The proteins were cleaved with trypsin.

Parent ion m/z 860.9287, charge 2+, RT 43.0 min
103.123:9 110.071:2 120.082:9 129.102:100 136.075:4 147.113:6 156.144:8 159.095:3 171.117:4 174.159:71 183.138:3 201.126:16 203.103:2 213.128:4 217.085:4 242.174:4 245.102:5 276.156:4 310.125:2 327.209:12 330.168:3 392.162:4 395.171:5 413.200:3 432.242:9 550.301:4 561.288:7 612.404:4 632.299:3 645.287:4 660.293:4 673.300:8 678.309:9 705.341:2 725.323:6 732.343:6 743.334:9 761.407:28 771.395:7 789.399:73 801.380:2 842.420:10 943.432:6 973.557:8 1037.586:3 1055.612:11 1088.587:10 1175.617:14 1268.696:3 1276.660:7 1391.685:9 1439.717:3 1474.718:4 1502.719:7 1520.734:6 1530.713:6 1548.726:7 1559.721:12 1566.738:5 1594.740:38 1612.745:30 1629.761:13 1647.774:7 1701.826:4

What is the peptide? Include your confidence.
SIEDTSDLVSLEGVEK
Reliability: 99%

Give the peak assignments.
y1-H2O+ 129.102, y1+ 147.113, b2+ 201.126, y2+ 276.156, b3+ 330.168, y4+ 432.242, y5+ 561.288, y7+ 761.407, y9+ 973.557, y10+ 1088.587, y11+ 1175.617, y12+ 1276.660, y13+ 1391.685, y14-H2O+ 1502.719, y14+ 1520.734

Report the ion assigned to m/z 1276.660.
That peak, m/z 1276.660, is y12+: the last 12 residues (TSDLVSLEGVEK), charge 1+.

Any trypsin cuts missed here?
Count: 0.